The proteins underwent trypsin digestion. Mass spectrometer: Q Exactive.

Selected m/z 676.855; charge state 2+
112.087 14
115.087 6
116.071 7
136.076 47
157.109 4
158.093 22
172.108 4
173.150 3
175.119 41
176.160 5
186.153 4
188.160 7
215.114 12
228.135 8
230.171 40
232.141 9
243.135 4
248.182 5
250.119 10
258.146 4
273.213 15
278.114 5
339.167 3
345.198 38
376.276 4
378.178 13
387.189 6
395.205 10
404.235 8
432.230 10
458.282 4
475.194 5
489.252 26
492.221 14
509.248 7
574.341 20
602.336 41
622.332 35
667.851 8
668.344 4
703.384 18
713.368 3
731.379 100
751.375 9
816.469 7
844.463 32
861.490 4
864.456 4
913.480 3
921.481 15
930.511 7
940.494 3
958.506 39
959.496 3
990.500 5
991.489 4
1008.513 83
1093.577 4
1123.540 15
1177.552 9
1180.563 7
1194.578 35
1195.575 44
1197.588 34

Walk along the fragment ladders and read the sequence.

With a charge of 2+, the precursor at m/z 676.855 amounts to 1351.695 Da as a neutral molecule.

Here is the y series, read from the C-terminus and starting from water plus a proton (19.018):
y1 175.119: +156.101 = R
y2 232.141: +57.022 = G
y3 395.205: +163.064 = Y
y4 509.248: +114.043 = N
y5 622.332: +113.084 = L/I
y6 751.375: +129.043 = E
y7 864.456: +113.081 = L/I
y8 921.481: +57.025 = G
y9 1008.513: +87.032 = S
From the last y ion up to MH+: 344.19 = D with the terminal +229.16

We read the b series from the N-terminus, starting from a proton (1.007):
b1 345.198: +344.191 = D with the terminal +229.16
b2 432.230: +87.032 = S
b3 489.252: +57.022 = G
b4 602.336: +113.084 = L/I
b5 731.379: +129.043 = E
b6 844.463: +113.084 = L/I
b7 958.506: +114.043 = N
From the last b ion up to MH+ less water: 376.19 = an unread stretch

The peptide (tmt)-DSGLELNYGR is the match, with a theoretical mass of 1351.693 Da. Telling L from I takes more than these masses.

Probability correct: 99%
Peak annotations: immonium R-NH3 (112.09); immonium Y (136.08); y1-H2O (157.11); y1-NH3 (158.09); y1 (175.12); y2-NH3 (215.11); int LN (228.14); whole tag (230.17); y2 (232.14); int LE (243.14); int NY-CO (250.12); int SGL (258.15); int NY (278.11); b1 (345.20); y3-NH3 (378.18); int SGLE (387.19); y3 (395.21); a2 (404.24); b2 (432.23); b3 (489.25); y4-NH3 (492.22); y4 (509.25); a4 (574.34); b4 (602.34); y5 (622.33); precursor-H2O^2+ (667.85); precursor-NH3^2+ (668.34); a5 (703.38); b5-H2O (713.37); b5 (731.38); y6 (751.38); a6 (816.47); b6 (844.46); y7 (864.46); y8 (921.48); a7 (930.51); b7-H2O (940.49); b7 (958.51); y9-H2O (990.50); y9-NH3 (991.49); y9 (1008.51)